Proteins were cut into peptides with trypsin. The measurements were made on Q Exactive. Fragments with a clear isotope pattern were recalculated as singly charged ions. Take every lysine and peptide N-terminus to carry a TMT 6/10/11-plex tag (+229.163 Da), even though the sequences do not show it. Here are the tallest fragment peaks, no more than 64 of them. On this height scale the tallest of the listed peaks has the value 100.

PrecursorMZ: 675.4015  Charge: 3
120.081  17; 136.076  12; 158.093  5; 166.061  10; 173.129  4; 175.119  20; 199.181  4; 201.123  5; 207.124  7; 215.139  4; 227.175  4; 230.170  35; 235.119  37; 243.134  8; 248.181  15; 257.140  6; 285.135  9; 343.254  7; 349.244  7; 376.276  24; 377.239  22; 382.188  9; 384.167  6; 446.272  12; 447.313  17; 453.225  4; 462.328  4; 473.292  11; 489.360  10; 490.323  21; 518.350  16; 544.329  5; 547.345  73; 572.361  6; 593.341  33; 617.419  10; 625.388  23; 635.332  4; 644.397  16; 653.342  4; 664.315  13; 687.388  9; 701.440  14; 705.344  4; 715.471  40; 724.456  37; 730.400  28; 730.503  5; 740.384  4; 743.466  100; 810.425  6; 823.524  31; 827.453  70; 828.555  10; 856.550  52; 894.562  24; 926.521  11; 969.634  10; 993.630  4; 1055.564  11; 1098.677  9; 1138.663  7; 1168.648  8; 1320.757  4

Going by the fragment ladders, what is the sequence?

With m/z 675.4015 and charge 3+, the precursor has a neutral mass of 2023.183 Da.

y ladder, read from the C-terminal end, beginning with water plus a proton (19.018):
y1 175.119: +156.101 = R
y(n) 446.272: +271.153 = unidentified residues
y(n) 593.341: +147.069 = F
y(n) 730.400: +137.059 = H
y(n) 827.453: +97.053 = P
y(n) 926.521: +99.068 = V
y(n) 1055.564: +129.043 = E
y(n) 1168.648: +113.084 = L/I
Beyond the last y ion, up to the whole peptide (MH+): 855.54 = unidentified residues

Take a proton (1.007) as the start and read the b series from the N-terminus:
b1 377.239: +376.232 = F with the terminal +229.16
b2 490.323: +113.084 = L/I
b3 547.345: +57.022 = G
b4 644.397: +97.052 = P
b5 743.466: +99.069 = V
b6 856.550: +113.084 = L/I
b7 969.634: +113.084 = L/I
b8 1098.677: +129.043 = E

What the steps support is FLGPVLLEVPHF{271.153}R; they leave the rest open. Each L may be isoleucine.

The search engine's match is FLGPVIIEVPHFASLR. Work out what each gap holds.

271.153 Da is ASL, whose residues add up to 271.153.
Total: 2023.182 Da calculated, 2023.183 Da from the precursor.

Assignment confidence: high
Fragment ions: {"b5": 743.466, "b3": 547.345, "y7": 827.453, "b6": 856.550, "a5": 715.471, "int(PH)": 235.119, "intact tag": 230.170, "y5": 593.341, "y6": 730.400, "b1": 377.239, "b2": 490.323, "y1": 175.119, "imm(F)": 120.081, "b4": 644.397, "y4": 446.272, "y8": 926.521, "y9": 1055.564, "a6": 828.555, "b7": 969.634, "b8": 1098.677, "int(PHF)": 382.188, "int(HF)": 285.135, "int(IE)": 243.134, "y10": 1168.648, "int(PH-28)": 207.124, "a1": 349.244, "int(HF-28)": 257.140, "y7-17": 810.425, "y1-17": 158.093, "int(SL)": 201.123, "a2": 462.328, "int(II-28)": 199.181, "int(SL-28)": 173.129, "int(PHFASL)": 653.342, "int(II)": 227.175, "int(PHFA)": 453.225, "int(IE-28)": 215.139}